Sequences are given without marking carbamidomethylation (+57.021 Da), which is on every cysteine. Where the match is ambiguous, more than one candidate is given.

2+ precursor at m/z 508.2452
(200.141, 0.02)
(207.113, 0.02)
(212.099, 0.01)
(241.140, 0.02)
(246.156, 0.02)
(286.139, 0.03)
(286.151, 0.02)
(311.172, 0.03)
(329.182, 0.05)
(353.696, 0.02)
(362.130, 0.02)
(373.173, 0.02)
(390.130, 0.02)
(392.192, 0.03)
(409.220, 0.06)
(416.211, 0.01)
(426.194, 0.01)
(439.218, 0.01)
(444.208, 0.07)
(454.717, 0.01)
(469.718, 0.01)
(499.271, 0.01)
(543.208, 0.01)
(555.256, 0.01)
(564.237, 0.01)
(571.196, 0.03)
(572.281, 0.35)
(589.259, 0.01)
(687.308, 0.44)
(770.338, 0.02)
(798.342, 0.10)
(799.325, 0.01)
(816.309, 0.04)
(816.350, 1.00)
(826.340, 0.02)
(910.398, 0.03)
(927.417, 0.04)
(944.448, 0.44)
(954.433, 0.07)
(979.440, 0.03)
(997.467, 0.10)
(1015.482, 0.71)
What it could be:
1) AKEDYYAR, 0.99
Modified residues: none
Monoisotopic mass: 1014.4771 Da
Precursor error: -1.2 ppm
Share of listed intensity explained: 87%
Bonds covered: 6 of 7
From protein: F(1)-ATPase inhibitor STF1, mitochondrial (STF1, P01098)
Organism: Saccharomyces cerevisiae
Measured neutral mass: 1014.476 Da
Residues whose order the peaks leave open: A7-R8
Peak annotations: 200.14 b2, 246.16 y2, 311.17 b3-H2O, 329.18 b3, 373.17 int(KED), 392.19 y3-NH3, 409.22 y3, 416.21 a4, 426.19 b4-H2O, 444.21 b4, 555.26 y4-NH3, 572.28 y4, 589.26 b5-H2O, 687.31 y5, 770.34 b6, 798.34 y6-H2O, 799.33 y6-NH3, 816.35 y6, 927.42 y7-NH3, 944.45 y7, 1015.48 precursor

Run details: The analysed material came from Saccharomyces cerevisiae. Conditions of this sample: strain: BY4741; material: isolated vacuoles; genotype: vps35 deletion; time: stationary phase. Enzyme: trypsin. Acquisition was done on timsTOF Pro.